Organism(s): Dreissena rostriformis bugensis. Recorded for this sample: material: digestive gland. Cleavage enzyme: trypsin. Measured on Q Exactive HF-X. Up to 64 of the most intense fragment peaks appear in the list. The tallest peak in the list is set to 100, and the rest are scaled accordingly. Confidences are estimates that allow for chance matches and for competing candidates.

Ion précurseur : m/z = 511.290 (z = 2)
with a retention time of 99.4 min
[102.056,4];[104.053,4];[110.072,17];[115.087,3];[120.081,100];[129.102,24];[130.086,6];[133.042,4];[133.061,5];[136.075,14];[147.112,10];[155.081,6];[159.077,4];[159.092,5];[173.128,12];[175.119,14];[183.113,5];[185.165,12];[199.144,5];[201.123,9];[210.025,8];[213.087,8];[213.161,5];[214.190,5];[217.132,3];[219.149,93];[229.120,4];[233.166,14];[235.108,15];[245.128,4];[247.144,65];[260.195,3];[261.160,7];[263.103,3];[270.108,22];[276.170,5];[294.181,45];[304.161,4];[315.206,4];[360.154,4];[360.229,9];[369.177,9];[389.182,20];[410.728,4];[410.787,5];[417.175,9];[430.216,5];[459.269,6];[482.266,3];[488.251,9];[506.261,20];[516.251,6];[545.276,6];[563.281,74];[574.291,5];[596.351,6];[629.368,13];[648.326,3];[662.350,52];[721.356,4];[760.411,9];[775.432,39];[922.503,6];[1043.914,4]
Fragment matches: F immonium 120.081 | y1-18 129.102 | y1-17 130.086 | y1 147.112 | int GP 155.081 | int IV-28 185.165 | int PD 213.087 | int IV 213.161 | a2 219.149 | int FI-28 233.166 | int DF-28 235.108 | b2 247.144 | int FI 261.160 | int DF 263.103 | int GPD 270.108 | y2-18 276.170 | y2 294.181 | int PDF 360.154 | b3 360.229 | int VGPD 369.177 | int GPDF 417.175 | y4-18 488.251 | y4 506.261 | y5-18 545.276 | y5 563.281 | y6 662.350 | y7 775.432 | y8 922.503
Peptide call: VFIVGPDFK
Chance of being right: 99%
PTMs: none | Elemental formula: C51H76N10O12 | Calculated monoisotopic mass: 1020.5644 Da | Intensity explained: 74% | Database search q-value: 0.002 | Protein match: Thioredoxin domain-containing protein (DPMN_148507, A0A9D4F9Z3) | Position in protein: 135-143 | Observed mass: 1020.565 Da | Termini: one end was not made by the enzyme